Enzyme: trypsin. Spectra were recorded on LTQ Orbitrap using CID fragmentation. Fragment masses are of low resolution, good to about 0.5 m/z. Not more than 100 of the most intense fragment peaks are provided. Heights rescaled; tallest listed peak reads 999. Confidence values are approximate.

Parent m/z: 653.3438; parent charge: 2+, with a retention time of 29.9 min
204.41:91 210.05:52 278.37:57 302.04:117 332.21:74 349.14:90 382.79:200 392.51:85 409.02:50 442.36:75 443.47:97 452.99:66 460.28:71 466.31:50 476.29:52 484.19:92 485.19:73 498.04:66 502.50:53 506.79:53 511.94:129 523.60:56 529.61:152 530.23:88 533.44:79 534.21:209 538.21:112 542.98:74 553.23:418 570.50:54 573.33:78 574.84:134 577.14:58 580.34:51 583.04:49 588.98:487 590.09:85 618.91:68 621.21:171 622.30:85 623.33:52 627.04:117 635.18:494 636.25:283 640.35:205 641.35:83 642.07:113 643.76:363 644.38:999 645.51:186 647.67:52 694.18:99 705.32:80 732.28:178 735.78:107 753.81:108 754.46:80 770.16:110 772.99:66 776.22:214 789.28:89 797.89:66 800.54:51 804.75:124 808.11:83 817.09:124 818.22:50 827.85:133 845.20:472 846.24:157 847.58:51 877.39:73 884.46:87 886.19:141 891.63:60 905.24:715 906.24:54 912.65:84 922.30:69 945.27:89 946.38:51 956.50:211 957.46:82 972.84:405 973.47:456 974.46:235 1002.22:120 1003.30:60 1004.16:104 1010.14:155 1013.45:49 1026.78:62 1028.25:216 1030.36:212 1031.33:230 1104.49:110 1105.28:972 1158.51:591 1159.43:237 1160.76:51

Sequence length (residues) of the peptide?
It contains 12 residues.

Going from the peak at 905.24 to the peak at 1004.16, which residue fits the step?
With a residue mass of 99.07, valine (V) matches the gap of 98.92.

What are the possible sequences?
TVTVEEINAAMK - high

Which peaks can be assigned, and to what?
{"y3+": 349.14, "y5+": 534.21, "y7+": 776.22, "y8+": 905.24, "y9+": 1004.16, "y10+": 1105.28, "y10++": 553.23, "b3+": 302.04, "b5+": 530.23, "b8+": 886.19, "b10+": 1028.25, "precursor-H2O++": 644.38, "y8+ iso1": 906.24}

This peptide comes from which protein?
Glyceraldehyde-3-phosphate dehydrogenase (C8U37_105161, A0A2T5IN64), residues 252 to 263.

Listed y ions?
y3, y5, y7, y8, y9 and y10.

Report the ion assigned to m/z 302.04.
The signal at m/z 302.04 is annotated b3+: the first 3 residues (TVT), charge 1+.

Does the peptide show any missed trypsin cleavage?
Zero missed sites.